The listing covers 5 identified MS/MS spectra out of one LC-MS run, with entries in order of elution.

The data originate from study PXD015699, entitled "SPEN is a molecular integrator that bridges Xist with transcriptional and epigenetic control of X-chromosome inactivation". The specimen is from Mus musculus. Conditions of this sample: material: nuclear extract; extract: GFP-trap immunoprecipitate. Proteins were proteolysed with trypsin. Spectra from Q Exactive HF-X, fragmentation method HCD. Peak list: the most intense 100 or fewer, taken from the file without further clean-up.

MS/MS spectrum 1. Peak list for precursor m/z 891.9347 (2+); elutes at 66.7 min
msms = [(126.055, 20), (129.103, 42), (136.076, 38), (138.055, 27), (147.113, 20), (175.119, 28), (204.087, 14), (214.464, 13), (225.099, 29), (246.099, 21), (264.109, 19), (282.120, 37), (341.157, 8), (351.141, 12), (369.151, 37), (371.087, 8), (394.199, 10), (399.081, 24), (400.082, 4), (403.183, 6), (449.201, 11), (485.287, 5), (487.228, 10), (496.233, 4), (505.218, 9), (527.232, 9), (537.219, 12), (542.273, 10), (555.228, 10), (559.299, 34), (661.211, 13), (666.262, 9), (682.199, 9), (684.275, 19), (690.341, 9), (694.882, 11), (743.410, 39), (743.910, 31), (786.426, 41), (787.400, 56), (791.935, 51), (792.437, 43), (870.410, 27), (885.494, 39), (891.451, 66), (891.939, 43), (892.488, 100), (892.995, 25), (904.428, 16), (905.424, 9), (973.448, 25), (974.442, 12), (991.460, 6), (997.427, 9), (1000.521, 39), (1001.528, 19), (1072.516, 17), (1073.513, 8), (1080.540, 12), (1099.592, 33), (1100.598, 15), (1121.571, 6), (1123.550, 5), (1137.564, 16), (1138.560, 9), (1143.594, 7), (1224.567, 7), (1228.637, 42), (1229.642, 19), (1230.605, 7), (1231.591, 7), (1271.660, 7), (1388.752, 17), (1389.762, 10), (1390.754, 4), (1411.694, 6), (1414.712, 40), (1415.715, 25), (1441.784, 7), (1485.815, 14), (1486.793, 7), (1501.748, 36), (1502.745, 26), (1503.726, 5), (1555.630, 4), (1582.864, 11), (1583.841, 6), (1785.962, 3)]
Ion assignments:
- 175.119: y1 +R
- 559.299: y4 +PTW
- 786.426: y7 +GGL
- 885.494: y8 +V
- 1000.521: y9 +D
- 1099.592: y10 +V
- 1228.637: y11 +E
- 1414.712: y12 +W
- 1501.748: y13 +S
- 282.120: b3 +GSH
- 369.151: b4 +S
- 555.228: b5 +W
- 684.275: b6 +E
- 997.427: b9 +VDV
- 1224.567: b12 +GGL
- 542.273: y4-NH3
- 264.109: b3-H2O
- 351.141: b4-H2O
- 537.219: b5-H2O
- 666.262: b6-H2O
- 341.157: a4
- 225.099: internal SH
- 1001.528: y9 13C
- 1100.598: y10 13C
- 1229.642: y11 13C
- 1415.715: y12 13C
- 1502.745: y13 13C
Interpretation: GSHSWEVDVGGLPTWR (confident, 99%)
PTMs: none
Error: +3.5 ppm
Share of listed intensity explained: 38%
Species: Mus musculus

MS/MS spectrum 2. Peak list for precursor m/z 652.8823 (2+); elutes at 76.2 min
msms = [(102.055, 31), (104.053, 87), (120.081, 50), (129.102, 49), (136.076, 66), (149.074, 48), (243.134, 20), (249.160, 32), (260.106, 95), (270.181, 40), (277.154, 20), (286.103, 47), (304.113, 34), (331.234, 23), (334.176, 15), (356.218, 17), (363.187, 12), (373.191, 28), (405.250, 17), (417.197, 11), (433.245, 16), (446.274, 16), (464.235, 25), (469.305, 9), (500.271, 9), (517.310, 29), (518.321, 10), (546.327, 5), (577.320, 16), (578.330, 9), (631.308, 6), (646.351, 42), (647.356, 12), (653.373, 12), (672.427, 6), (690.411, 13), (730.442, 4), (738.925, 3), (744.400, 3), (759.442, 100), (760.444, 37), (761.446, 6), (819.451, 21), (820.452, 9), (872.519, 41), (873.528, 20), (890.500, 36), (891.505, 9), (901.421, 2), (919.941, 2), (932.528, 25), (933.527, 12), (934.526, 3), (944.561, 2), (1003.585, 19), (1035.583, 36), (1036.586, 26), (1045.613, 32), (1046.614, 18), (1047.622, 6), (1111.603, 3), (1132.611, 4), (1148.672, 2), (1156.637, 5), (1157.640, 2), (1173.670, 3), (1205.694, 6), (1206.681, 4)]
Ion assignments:
- 446.274: y4
- 517.310: y5 +A
- 646.351: y6 +E
- 759.442: y7 +L
- 872.519: y8 +I
- 1035.583: y9 +Y
- 1148.672: y10 +I
- 1205.694: y11 +G
- 270.181: b3 +VGI
- 433.245: b4 +Y
- 546.327: b5 +I
- 129.102: a2
- 405.250: a4
- 334.176: internal GIY
- 356.218: internal ILE
- 102.055: E immonium
- 136.076: Y immonium
- 647.356: y6 13C
- 760.444: y7 13C
- 761.446: y7 13C2
- 873.528: y8 13C
- 1036.586: y9 13C
Interpretation: VGIYILEAGLTR (confident, 99%)
PTMs: none
Error: +0.0 ppm
Share of listed intensity explained: 43%
Species: Mus musculus
Probably mixed in: SSELMSDLIALK, 2+, precursor 653.85. Ions: b3 304.113, y3 331.234, b4 417.197, y6 672.427, y8 890.500, y9 1003.585

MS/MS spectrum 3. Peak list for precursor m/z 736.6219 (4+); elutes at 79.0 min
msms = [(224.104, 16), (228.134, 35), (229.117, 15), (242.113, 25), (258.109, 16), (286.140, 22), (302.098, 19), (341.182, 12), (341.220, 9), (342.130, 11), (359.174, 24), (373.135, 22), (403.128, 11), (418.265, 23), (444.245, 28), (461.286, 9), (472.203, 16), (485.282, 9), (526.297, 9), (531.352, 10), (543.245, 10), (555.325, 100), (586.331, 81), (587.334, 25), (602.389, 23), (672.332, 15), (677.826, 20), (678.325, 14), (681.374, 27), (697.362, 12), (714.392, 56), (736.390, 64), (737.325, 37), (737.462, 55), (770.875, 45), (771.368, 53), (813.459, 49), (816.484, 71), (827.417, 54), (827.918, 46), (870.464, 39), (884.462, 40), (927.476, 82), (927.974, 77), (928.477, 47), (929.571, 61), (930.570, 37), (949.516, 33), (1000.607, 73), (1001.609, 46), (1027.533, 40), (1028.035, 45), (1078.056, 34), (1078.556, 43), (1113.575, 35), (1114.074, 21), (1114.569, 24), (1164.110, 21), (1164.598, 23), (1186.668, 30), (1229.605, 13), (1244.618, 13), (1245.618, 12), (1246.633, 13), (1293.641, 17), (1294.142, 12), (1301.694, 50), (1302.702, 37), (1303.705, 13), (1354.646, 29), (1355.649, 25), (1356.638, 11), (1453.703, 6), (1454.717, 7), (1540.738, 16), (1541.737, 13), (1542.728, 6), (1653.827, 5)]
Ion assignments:
- 461.286: y3 +WKK
- 681.374: y5 +GY
- 1354.646: y10
- 677.826: y10++
- 1453.703: y11 +V
- 1540.738: y12 +S
- 770.875: y12++
- 1653.827: y13 +L
- 827.417: y13++
- 927.476: y15++ +SL
- 1027.533: y17++ +SL
- 1078.056: y18++ +T
- 1113.575: y19++ +A
- 242.113: b3-H2O
- 341.182: b4-H2O
- 302.098: internal EDG
- 678.325: y10++ 13C
- 827.918: y13++ 13C
- 927.974: y15++ 13C
- 928.477: y15++ 13C2
- 1028.035: y17++ 13C
- 1078.556: y18++ 13C
- 1114.074: y19++ 13C
- 1114.569: y19++ 13C2
- 1355.649: y10 13C
- 1454.717: y11 13C
- 1541.737: y12 13C
- 1542.728: y12 13C2
Interpretation: ATSVEETATSLSLLSVWDKEDGYWKK (probable, 90%)
PTMs: none
Error: +1.2 ppm
Share of listed intensity explained: 35%
Species: Mus musculus

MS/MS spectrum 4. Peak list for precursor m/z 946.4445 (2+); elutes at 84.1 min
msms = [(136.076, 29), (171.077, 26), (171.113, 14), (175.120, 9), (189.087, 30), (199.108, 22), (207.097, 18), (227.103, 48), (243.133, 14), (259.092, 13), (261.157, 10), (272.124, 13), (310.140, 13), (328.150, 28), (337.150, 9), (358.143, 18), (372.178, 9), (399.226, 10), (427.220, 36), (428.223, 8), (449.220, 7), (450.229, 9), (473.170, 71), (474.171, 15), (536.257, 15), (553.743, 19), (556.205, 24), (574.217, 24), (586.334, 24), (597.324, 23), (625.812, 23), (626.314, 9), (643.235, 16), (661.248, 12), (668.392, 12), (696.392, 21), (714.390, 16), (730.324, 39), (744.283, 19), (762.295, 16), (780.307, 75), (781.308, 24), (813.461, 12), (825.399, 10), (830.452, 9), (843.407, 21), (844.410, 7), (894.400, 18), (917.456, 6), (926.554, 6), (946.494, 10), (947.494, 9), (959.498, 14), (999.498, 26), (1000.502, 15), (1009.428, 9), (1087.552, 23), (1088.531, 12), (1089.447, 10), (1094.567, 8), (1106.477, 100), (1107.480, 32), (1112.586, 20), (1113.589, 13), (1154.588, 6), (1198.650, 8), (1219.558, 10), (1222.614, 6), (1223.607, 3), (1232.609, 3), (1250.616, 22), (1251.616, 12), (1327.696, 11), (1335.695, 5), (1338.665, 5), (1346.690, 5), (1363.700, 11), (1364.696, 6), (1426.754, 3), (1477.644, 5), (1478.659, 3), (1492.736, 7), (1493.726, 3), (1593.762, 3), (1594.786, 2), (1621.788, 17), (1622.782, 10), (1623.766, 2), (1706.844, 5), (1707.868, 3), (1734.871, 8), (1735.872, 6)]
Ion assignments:
- 207.097: y2 +ST
- 780.307: y7
- 171.113: b2 +LG
- 597.324: b6
- 696.392: b7 +V
- 999.498: b10 +STD
- 1112.586: b11 +I
- 189.087: y2-H2O
- 762.295: y7-H2O
- 1094.567: b11-H2O
- 310.140: internal PTE-H2O
- 328.150: internal PTE
- 358.143: internal PEM
- 427.220: internal VPTE
- 473.170: internal PEMD
- 574.217: internal PEMDT
- 661.248: internal PEMDTS
- 428.223: internal VPTE 13C
- 474.171: internal PEMD 13C
- 781.308: y7 13C
- 1000.502: b10 13C
- 1113.589: b11 13C
Interpretation: LGVPTEVSTDIPEMDTST (probable, 90%)
PTMs: none
Error: -1.3 ppm
Share of listed intensity explained: 36%

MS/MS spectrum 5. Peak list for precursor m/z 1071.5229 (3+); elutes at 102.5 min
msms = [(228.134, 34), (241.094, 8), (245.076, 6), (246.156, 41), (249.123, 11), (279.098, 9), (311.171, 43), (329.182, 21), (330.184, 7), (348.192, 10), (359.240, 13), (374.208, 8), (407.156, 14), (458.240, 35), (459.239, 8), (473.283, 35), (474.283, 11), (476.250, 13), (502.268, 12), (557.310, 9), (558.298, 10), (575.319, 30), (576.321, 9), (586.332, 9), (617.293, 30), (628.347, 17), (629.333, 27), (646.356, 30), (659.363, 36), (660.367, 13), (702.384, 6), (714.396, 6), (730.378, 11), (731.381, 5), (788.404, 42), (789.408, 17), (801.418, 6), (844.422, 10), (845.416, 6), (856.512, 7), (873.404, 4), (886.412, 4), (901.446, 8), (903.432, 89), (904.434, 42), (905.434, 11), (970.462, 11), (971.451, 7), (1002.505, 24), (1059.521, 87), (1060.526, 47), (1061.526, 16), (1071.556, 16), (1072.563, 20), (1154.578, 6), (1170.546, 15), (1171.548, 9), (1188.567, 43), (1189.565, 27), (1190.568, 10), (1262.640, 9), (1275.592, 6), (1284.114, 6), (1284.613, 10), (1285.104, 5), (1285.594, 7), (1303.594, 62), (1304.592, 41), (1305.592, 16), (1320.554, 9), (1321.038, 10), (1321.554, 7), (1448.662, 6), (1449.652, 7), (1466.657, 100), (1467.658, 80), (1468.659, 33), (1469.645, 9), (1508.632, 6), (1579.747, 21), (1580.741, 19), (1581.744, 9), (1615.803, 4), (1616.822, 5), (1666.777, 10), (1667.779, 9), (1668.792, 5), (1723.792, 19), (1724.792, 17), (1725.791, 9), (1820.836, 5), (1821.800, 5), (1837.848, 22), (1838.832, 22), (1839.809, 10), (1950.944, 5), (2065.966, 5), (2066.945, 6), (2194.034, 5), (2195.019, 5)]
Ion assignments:
- 246.156: y2 +AR
- 359.240: y3 +I
- 473.283: y4 +N
- 659.363: y5 +W
- 788.404: y6 +E
- 903.432: y7 +D
- 1002.505: y8 +V
- 1059.521: y9 +G
- 1188.567: y10 +E
- 1303.594: y11 +D
- 1466.657: y12 +Y
- 1579.747: y13 +I
- 1666.777: y14 +S
- 1723.792: y15 +G
- 1837.848: y16 +N
- 1284.114: y23++
- 228.134: b2 +NL
- 329.182: b3 +T
- 476.250: b4 +F
- 575.319: b5 +V
- 646.356: b6 +A
- 1262.640: b12
- 886.412: y7-NH3
- 1170.546: y10-H2O
- 1275.592: y23-NH3++
- 311.171: b3-H2O
- 458.240: b4-H2O
- 557.310: b5-H2O
- 558.298: b5-NH3
- 628.347: b6-H2O
- 629.333: b6-NH3
- 1615.803: b16-H2O
- 245.076: internal DE
- 249.123: internal TF
- 279.098: internal YD
- 330.184: internal TFV-H2O
- 348.192: internal TFV
- 374.208: internal PIY
- 407.156: internal YGAD
- 502.268: internal PIYGA
- 617.293: internal PIYGAD
- 459.239: b4-H2O 13C
- 474.283: y4 13C
- 576.321: b5 13C
- 660.367: y5 13C
- 789.408: y6 13C
- 904.434: y7 13C
- 905.434: y7 13C2
- 1060.526: y9 13C
- 1061.526: y9 13C2
- 1171.548: y10-H2O 13C
- 1189.565: y10 13C
- 1190.568: y10 13C2
- 1284.613: y23++ 13C
- 1285.104: y23++ 13C2
- 1285.594: y23++ 13C3
- 1304.592: y11 13C
- 1305.592: y11 13C2
- 1467.658: y12 13C
- 1468.659: y12 13C2
- 1580.741: y13 13C
- 1581.744: y13 13C2
- 1667.779: y14 13C
- 1668.792: y14 13C2
- 1724.792: y15 13C
- 1725.791: y15 13C2
Interpretation: NLTFVAPIYGADINGSIYDEGVDEWNIAR (confident, 99%)
PTMs: none
Error: +0.2 ppm
Share of listed intensity explained: 85%
Species: Mus musculus